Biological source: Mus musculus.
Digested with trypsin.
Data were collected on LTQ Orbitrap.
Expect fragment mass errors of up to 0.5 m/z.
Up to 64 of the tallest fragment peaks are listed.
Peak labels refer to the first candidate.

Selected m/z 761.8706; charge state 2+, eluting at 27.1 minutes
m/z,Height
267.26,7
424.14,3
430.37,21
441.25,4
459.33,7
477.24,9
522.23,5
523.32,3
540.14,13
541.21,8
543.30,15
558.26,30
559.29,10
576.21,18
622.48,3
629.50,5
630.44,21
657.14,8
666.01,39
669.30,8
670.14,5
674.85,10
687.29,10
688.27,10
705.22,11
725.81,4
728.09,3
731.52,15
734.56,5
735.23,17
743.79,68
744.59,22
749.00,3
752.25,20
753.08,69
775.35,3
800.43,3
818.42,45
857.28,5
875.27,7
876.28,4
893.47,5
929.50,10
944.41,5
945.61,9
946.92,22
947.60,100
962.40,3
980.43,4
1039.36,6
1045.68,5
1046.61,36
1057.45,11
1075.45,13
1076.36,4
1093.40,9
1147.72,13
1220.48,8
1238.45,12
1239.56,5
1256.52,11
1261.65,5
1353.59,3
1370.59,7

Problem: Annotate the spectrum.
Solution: 267.26: y2 | 430.37: y3 | 543.30: y4 | 630.44: y5 | 731.52: y6 | 818.42: y7 | 947.60: y8 | 1046.61: y9 | 1147.72: y10 | 1261.65: y11 | 674.85: y12 2+ | 477.24: b5 | 576.21: b6 | 705.22: b7 | 893.47: b9 | 980.43: b10 | 1093.40: b11 | 1256.52: b12 | 1370.59: b13 | 800.43: y7-H2O | 929.50: y8-H2O | 666.01: y12-H2O 2+ | 459.33: b5-H2O | 558.26: b6-H2O | 687.29: b7-H2O | 775.35: b8-NH3 | 962.40: b10-H2O | 1075.45: b11-H2O | 1353.59: b13-NH3 | 753.08: parent-H2O 2+ | 1076.36: b11-H2O isotope

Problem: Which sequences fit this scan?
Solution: SSSNTVESTSLYNK(+6)
ID confidence: very strong